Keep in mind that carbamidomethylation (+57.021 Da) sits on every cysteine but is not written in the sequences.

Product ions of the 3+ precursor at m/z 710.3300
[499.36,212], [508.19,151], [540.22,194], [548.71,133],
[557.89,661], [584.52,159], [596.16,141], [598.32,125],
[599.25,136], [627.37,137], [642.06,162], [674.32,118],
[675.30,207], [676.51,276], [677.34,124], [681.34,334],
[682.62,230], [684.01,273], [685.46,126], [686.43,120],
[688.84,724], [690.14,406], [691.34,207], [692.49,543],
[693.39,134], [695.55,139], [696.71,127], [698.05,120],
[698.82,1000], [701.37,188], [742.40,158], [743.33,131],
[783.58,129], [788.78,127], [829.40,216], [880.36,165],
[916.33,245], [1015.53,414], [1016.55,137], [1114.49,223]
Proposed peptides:
1) LSRLESGGTNPTSSDSYSDR | 90%
Molecular formula: C85H137N27O37
Error: +0.6 ppm
Bond coverage: 6 of 19
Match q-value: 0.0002
From protein: Protein phosphatase 1 regulatory subunit 12B (Ppp1r12b, Q8BG95)
Protein positions: 828-847
Observed mass: 2127.968 Da
Order not shown by the fragments: L1-N10, P11-T12, Y17-R20
Marked peaks: 557.89 -> y10 2+; 1015.53 -> b10; 916.33 -> y8; 1114.49 -> y10; 829.40 -> y7; 499.36 -> b10-H2O 2+; 540.22 -> y4; 742.40 -> y6; 508.19 -> b10 2+; 627.37 -> y5; 1016.55 -> b10 isotope; 598.32 -> b12-H2O 2+

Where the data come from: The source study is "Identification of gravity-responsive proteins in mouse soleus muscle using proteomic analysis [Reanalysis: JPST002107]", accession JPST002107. The sample originates from Mus musculus. Digest: trypsin. Instrument used: LTQ Orbitrap Elite. Fragment m/z values are accurate only to about 0.5.